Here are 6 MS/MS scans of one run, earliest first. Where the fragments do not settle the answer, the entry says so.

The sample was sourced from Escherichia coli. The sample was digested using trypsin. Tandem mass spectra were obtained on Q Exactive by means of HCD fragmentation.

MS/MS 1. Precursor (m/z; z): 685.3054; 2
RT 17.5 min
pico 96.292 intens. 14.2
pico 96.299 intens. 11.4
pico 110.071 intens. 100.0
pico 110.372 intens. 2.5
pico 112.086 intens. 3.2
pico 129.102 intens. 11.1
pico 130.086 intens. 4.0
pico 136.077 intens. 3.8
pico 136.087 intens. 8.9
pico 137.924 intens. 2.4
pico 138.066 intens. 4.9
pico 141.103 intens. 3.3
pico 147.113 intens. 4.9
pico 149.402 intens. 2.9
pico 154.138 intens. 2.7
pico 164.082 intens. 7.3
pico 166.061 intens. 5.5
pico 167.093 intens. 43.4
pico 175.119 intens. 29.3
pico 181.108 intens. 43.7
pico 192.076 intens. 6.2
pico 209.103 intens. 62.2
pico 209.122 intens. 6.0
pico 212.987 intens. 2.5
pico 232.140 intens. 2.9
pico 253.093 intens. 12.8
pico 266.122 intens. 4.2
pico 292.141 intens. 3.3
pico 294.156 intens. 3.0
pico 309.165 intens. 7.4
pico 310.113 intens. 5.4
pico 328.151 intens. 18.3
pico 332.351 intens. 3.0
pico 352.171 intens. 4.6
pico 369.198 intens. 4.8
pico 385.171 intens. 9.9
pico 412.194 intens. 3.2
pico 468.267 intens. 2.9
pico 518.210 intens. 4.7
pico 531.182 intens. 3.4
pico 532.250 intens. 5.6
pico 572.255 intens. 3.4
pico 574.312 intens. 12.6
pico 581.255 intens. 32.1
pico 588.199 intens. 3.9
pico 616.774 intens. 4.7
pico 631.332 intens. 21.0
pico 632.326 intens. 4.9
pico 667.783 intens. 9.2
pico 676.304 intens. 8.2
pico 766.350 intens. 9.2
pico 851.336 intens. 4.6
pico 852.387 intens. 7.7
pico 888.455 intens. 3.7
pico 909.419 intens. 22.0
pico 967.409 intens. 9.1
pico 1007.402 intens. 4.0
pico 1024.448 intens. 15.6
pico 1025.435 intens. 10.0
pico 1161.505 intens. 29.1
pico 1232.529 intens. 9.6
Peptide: HAHDYDYVH(+57.02)R
Estimated probability: 75%
Alternatives: -
Precursor neutral mass: 1368.596 Da
Peak labels:
ion	m/z
y1	175.12
y2	369.20
y3	468.27
y4	631.33
y6	909.42
y7	1024.45
y8	1161.51
y8²⁺	581.26
y9²⁺	616.77
b2	209.10
y2-NH3	352.17
y8-H2O²⁺	572.26
b3-H2O	328.15
a2	181.11
precursor-H2O²⁺	676.30
HD internal	253.09
VH(+57.02) internal	294.16
HDYD internal	531.18
immonium H	110.07
immonium R-NH3	112.09
immonium Y	136.08

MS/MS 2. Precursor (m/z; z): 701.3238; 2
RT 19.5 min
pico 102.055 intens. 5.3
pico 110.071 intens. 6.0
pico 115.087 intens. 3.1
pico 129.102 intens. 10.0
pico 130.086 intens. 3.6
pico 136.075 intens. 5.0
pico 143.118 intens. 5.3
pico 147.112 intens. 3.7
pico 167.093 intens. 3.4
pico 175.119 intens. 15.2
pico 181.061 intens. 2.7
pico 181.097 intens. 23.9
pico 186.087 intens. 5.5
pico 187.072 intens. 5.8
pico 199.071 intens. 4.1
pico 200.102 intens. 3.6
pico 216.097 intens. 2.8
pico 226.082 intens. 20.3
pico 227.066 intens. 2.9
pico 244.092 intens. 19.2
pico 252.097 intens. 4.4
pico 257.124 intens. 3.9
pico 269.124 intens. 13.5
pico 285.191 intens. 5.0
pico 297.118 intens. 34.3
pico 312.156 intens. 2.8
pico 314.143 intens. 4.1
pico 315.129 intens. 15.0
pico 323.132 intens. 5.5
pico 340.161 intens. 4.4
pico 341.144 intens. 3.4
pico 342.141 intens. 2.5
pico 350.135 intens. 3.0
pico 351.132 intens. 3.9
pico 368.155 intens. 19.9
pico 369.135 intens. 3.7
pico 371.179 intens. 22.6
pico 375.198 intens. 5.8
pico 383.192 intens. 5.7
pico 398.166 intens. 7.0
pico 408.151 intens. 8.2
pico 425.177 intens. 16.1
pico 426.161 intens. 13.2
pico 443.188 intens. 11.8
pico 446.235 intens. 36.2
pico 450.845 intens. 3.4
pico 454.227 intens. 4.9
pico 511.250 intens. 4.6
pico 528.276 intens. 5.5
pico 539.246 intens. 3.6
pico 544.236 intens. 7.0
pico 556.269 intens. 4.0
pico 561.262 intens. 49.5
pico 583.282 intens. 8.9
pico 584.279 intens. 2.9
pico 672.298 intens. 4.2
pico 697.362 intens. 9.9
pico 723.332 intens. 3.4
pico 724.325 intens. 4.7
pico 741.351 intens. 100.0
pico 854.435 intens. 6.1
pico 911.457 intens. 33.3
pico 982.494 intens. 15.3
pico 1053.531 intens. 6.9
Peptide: no confident match
Precursor neutral mass: 1400.633 Da

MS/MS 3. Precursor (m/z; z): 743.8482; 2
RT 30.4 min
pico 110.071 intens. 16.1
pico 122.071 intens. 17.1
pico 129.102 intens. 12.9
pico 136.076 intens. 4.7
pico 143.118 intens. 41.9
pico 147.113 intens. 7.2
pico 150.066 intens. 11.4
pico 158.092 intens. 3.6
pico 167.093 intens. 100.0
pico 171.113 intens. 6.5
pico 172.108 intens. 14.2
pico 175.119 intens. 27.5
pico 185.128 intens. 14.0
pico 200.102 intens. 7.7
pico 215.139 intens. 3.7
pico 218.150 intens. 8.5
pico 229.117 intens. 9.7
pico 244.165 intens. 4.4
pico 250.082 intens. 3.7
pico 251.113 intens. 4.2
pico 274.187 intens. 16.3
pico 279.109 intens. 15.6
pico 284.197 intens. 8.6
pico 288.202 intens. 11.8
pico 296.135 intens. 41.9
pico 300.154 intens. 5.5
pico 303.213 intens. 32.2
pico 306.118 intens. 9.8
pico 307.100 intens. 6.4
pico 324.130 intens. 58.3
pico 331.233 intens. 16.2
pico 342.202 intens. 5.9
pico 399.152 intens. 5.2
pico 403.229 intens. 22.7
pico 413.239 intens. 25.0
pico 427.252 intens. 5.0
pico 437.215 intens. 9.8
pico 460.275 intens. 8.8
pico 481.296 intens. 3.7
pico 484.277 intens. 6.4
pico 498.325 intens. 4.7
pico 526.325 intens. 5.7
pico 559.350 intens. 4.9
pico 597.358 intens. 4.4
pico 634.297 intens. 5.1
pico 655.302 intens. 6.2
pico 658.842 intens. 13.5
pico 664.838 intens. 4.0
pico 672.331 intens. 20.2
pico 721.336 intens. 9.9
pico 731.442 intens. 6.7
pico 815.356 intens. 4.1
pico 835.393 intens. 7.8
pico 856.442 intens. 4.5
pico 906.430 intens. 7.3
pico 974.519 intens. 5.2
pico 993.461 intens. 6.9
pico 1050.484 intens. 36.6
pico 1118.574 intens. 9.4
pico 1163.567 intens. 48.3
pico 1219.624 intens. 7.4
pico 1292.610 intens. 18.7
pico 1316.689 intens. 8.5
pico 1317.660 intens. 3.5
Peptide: (+57.02)-HEIGSAYPGDEVR
Estimated probability: 50%
Alternatives: H(+57.02)EIGSAYPGDEVR, probability 40%
From protein: Cell shape-determining protein MreB (mreB, P0A9X4)
Precursor neutral mass: 1485.682 Da
Peak labels (top candidate):
ion	m/z
y1	175.12
y2	274.19
y3	403.23
y6	672.33
y7	835.39
y8	906.43
y9	993.46
y10	1050.48
y11	1163.57
y12	1292.61
b2	324.13
b3	437.22
y1-NH3	158.09
y6-NH3	655.30
b2-H2O	306.12
b6-H2O	634.30
a1	167.09
a2	296.14
IG-CO internal	143.12
IG internal	171.11
EV internal	229.12
EIG internal	300.15
PGDE internal	399.15
immonium H	110.07
immonium Y	136.08

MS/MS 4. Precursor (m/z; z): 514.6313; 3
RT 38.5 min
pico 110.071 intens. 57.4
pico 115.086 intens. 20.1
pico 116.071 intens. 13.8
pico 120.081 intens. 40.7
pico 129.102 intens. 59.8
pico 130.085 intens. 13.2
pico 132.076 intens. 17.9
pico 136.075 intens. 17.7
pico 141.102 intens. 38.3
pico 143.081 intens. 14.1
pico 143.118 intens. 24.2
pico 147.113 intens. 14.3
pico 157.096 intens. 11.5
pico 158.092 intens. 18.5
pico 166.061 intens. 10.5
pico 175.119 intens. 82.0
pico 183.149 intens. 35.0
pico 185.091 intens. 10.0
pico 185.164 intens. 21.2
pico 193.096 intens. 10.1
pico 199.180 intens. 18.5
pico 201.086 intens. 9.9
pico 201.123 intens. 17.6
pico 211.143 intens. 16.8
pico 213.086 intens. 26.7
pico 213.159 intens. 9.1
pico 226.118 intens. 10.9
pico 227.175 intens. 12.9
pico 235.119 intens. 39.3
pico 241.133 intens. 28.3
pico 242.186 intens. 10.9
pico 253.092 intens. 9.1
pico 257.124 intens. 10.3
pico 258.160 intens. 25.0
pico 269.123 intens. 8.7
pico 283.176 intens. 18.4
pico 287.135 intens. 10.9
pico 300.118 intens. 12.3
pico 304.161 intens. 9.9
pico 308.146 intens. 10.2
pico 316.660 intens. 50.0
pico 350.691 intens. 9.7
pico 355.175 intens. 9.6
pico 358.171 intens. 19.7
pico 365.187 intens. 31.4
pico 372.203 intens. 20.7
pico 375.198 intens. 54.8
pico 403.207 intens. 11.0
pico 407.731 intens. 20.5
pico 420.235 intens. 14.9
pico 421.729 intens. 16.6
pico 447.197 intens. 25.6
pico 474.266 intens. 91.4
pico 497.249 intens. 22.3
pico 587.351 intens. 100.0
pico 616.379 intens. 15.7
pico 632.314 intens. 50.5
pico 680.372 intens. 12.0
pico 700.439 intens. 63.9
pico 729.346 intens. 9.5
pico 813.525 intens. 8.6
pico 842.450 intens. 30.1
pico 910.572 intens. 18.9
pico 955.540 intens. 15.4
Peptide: KPH(+57.02)PDPLLLVAER
Estimated probability: 45%
Alternatives: (+57.02)-KPHPDPLLLVAER, probability 20%
Precursor neutral mass: 1540.872 Da
Peak labels (top candidate):
ion	m/z
y1	175.12
y2	304.16
y3	375.20
y4	474.27
y5	587.35
y6	700.44
y7	813.53
y8	910.57
b3	420.24
b5	632.31
b5²⁺	316.66
b6²⁺	365.19
b7	842.45
b7²⁺	421.73
b8	955.54
y1-NH3	158.09
y2-NH3	287.14
y3-NH3	358.17
b3-NH3	403.21
b5-NH3²⁺	308.15
PL-CO internal	183.15
PD-CO internal	185.09
LV-CO internal	185.16
LL-CO internal	199.18
AE internal	201.09
PL internal	211.14
PD internal	213.09
LV internal	213.16
LL internal	227.18
immonium H	110.07

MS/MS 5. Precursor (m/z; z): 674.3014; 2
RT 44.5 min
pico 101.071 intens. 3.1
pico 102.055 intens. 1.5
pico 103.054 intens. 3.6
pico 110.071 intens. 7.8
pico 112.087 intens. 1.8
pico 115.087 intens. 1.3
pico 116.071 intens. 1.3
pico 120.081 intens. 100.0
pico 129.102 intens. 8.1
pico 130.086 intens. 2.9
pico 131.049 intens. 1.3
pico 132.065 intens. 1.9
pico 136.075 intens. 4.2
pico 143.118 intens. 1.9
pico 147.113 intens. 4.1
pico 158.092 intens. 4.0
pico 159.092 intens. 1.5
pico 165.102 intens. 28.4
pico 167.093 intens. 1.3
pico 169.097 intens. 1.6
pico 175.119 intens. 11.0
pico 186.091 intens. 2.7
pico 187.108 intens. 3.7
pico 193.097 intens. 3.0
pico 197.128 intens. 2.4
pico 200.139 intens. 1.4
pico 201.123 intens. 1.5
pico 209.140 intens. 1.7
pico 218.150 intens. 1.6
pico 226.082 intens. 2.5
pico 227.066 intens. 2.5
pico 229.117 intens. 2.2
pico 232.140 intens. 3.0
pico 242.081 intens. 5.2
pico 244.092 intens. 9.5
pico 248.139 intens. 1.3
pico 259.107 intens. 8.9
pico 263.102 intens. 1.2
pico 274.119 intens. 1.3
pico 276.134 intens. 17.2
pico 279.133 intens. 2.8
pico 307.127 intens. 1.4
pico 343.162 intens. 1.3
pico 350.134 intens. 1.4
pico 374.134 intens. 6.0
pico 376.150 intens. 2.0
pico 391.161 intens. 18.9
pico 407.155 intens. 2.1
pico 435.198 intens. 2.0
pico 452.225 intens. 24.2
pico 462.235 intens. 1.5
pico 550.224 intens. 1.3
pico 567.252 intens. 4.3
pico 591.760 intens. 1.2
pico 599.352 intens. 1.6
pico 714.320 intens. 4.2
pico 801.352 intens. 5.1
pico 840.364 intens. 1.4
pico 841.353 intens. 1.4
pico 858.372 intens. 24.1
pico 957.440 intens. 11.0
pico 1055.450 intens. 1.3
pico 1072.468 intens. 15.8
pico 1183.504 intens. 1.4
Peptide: no peptide assigned
Precursor neutral mass: 1346.588 Da

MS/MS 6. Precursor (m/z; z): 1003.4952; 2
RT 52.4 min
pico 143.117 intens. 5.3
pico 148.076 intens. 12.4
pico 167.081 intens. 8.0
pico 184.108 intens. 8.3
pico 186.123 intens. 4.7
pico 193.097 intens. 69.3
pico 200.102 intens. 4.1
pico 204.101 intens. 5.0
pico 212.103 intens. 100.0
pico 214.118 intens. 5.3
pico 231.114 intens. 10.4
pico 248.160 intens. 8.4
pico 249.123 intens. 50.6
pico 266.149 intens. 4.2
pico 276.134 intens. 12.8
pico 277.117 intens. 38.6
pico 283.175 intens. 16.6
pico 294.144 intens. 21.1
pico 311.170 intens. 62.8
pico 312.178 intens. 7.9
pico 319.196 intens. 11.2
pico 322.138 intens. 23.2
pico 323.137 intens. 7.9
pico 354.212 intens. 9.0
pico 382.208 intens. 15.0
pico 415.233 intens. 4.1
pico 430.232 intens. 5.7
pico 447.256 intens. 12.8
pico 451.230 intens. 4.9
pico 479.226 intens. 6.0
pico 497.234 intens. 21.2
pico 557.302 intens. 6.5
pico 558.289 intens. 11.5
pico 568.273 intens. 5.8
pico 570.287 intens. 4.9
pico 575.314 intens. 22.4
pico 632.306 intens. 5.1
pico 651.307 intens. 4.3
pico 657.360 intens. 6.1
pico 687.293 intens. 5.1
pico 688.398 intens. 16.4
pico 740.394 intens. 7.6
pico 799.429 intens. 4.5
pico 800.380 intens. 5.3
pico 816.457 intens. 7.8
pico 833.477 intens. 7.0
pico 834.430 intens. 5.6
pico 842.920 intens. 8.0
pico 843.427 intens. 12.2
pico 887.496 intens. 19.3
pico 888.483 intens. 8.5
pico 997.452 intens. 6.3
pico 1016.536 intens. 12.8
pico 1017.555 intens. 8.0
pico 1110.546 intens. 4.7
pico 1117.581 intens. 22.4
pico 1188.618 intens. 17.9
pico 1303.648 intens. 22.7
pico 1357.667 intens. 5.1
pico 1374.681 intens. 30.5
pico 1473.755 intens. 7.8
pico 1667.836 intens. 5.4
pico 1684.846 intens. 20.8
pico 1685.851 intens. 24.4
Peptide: (+57.02)-YTPNVADATEAQIQQATK
Estimated probability: 70%
Alternatives: -
Precursor neutral mass: 2004.976 Da
Peak labels:
ion	m/z
y2	248.16
y3	319.20
y4	447.26
y5	575.31
y6	688.40
y7	816.46
y8	887.50
y9	1016.54
y10	1117.58
y11	1188.62
y12	1303.65
y13	1374.68
y14	1473.76
y16	1684.85
y16²⁺	842.92
b2	322.14
b5	632.31
y4-NH3	430.23
y5-H2O	557.30
y5-NH3	558.29
y7-NH3	799.43
y13-NH3	1357.67
y16-NH3	1667.84
a1	193.10
a2	294.14
PN-CO internal	184.11
NV-CO internal	186.12
AQ internal	200.10
PN internal	212.10
NV internal	214.12
PNV internal	311.17
PNVA internal	382.21
PNVAD internal	497.23
PNVADA internal	568.27
y16²⁺ 13C	843.43
y16 13C	1685.85